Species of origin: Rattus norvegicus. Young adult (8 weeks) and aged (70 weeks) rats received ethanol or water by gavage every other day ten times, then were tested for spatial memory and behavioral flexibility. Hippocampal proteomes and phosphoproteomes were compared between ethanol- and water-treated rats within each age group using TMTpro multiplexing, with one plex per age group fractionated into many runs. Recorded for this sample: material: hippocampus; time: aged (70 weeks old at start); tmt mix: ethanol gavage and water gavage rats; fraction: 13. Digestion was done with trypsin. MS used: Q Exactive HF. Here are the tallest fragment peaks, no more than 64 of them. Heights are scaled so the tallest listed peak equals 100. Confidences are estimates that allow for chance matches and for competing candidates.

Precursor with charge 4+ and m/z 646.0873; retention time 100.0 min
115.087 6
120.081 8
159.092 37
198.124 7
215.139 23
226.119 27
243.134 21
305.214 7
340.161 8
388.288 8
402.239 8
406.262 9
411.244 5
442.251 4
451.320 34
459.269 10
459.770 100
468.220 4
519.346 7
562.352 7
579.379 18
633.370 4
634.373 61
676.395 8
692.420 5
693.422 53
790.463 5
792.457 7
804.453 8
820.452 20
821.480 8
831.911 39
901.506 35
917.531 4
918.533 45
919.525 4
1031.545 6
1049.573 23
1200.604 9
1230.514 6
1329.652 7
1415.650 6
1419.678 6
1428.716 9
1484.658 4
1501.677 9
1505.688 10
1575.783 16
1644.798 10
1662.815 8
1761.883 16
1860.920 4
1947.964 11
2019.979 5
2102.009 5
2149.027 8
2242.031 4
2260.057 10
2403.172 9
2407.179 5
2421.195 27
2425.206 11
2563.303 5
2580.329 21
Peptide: [TMTpro]-TIDWVSFVEIMPQNQK[TMTpro] + a calcium ion in place of two protons (+37.947 Da) (site open) (confidence 0.90)
Observed mass: 2580.320 Da
Fragment matches:
- Imm-F, 120.08
- Imm-W, 159.09
- internal PQ-CO, 198.12
- internal PQ, 226.12
- cleaved tag, 305.21
- internal PQN, 340.16
- b1, 406.26
- y4++, 411.24
- y1, 451.32
- y5++, 459.77
- internal PQNQ, 468.22
- b2, 519.35
- y2-NH3, 562.35
- y2, 579.38
- b3, 634.37
- y3-NH3, 676.40
- y3, 693.42
- a4, 792.46
- y4-NH3, 804.45
- b4, 820.45
- y4, 821.48
- y11++, 831.91
- b5-H2O, 901.51
- y5, 918.53
- b5, 919.53
- y6, 1049.57
- y8, 1329.65
- b9, 1419.68
- y9, 1428.72
- y10, 1575.78
- y11-H2O, 1644.80
- y11, 1662.82
- y12, 1761.88
- y13, 1947.96